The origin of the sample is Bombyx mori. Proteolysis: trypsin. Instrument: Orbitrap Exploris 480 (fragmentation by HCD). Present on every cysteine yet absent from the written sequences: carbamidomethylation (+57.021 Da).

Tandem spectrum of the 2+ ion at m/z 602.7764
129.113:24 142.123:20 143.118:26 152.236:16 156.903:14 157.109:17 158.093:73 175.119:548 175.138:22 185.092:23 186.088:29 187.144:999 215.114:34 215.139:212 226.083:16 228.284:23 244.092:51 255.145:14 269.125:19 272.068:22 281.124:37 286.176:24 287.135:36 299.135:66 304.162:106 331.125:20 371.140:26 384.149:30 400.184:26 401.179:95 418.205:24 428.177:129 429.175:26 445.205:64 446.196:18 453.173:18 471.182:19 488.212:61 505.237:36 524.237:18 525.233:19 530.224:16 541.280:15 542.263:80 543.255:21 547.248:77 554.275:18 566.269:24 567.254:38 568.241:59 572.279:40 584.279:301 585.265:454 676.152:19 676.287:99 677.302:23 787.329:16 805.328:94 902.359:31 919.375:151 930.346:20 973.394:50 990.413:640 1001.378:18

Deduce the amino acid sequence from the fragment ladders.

The precursor ion (m/z 602.7764, charge 2+) has a neutral mass of 1203.538 Da.

y series | from C-terminus | start H2O + H+ (19.018):
y1 175.119: +156.101 = R
y2 304.162: +129.043 = E
y4 547.248: +243.086 = possibly D + Q, or E + N, or G + W (order not shown)
y5 676.287: +129.039 = E
y6 805.328: +129.041 = E
y7 919.375: +114.047 = N
y8 990.413: +71.038 = A
Last y ion to whole peptide (MH+): 214.13 = possibly L/I + T (order not shown)

Here is the b series, read from the N-terminus and starting from a proton (1.007):
b2 215.139: +214.132 = possibly L/I + T (order not shown)
b3 286.176: +71.037 = A

Together the steps give [214.132]ANEE[243.086]ER, with each open stretch written as its mass.

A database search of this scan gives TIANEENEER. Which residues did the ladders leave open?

TI weighs 214.132, for the gap of 214.132.
NE weighs 243.086, for the gap of 243.086.
The whole peptide comes to 1203.537 Da, against 1203.538 measured.

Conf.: almost certain
Fragment annotation: 187.144 [a_2], 990.413 [y_8], 175.119 [y_1], 215.139 [b_2], 919.375 [y_7], 304.162 [y_2], 676.287 [y_5], 805.328 [y_6], 547.248 [y_4], 158.093 [y_1-NH3], 244.092 [int NE], 973.394 [y_8-NH3], 287.135 [y_2-NH3], 186.088 [int AN], 286.176 [b_3], 129.113 [Imm-R], 157.109 [y_1-H2O], 530.224 [y_4-NH3], 226.083 [int NE-H2O], 787.329 [y_6-H2O]